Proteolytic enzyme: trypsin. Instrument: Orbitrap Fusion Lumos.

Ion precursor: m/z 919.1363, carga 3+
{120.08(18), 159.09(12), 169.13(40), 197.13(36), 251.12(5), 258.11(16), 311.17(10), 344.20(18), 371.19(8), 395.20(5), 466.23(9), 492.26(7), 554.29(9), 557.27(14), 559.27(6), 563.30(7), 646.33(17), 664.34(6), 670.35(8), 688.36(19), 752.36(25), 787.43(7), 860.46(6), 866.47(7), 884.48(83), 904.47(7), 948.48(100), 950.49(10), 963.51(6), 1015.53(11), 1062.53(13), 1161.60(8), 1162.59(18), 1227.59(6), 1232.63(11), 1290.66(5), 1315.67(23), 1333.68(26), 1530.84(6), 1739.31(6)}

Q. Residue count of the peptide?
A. Length: 26 residues.

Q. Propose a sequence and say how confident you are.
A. AGELWLPHGTVATPVFMPVGTQATM[Oxidation]K (very high, 99%)

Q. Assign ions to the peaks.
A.
395.20 y(3)
466.23 y(4)
752.36 y(7)
948.48 y(9)
258.11 b(3)
371.19 b(4)
557.27 b(5)
670.35 b(6)
904.47 b(8)
1062.53 b(10)
1161.60 b(11)
1232.63 b(12)
1333.68 b(13)
688.36 y(7)-CH4SO
787.43 y(8)-CH4SO
884.48 y(9)-CH4SO
1162.59 y(11)-CH4SO
1315.67 b(13)-H2O
169.13 int PV-CO
197.13 int PV
344.20 int PVF
492.26 int PHGTV
554.29 int PVGTQA
120.08 Imm-F
159.09 Imm-W

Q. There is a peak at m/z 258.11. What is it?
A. You are looking at b(3) at m/z 258.11, which corresponds to the first 3 residues (AGE), charge 1+.